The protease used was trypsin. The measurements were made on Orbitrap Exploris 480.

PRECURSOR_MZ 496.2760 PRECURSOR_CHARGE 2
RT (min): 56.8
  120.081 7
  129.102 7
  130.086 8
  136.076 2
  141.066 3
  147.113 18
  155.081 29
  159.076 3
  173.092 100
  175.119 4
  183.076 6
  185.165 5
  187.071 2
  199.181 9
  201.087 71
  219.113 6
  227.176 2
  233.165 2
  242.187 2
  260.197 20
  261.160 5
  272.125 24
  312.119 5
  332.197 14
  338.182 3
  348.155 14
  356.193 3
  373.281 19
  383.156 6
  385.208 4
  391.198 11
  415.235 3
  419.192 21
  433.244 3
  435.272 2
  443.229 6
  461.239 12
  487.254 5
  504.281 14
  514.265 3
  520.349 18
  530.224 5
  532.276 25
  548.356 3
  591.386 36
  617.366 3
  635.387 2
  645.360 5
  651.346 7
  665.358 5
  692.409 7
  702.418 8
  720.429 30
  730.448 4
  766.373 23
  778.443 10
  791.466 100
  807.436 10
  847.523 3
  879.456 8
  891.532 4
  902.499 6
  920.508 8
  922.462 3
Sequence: AEAEAFLIK
Probability correct: 99%
PTMs: none
Theoretical neutral mass: 990.5386 Da
Bonds covered: 8 of 8
Observed mass: 990.537 Da
Specificity: one end was not made by the enzyme
Assignments: 120.081: immonium F, 129.102: y1-H2O, 130.086: y1-NH3, 147.113: y1, 173.092: a2, 183.076: b2-H2O, 199.181: LI-CO internal, 201.087: b2, 219.113: AF internal, 227.176: LI internal, 233.165: FL-CO internal, 242.187: y2-H2O, 260.197: y2, 261.160: FL internal, 272.125: b3, 332.197: AFL internal, 348.155: EAF internal, 373.281: y3, 383.156: b4-H2O, 419.192: AEAF internal, 461.239: EAFL internal, 520.349: y4, 591.386: y5, 702.418: y6-H2O, 720.429: y6, 791.466: y7, 902.499: y8-H2O, 920.508: y8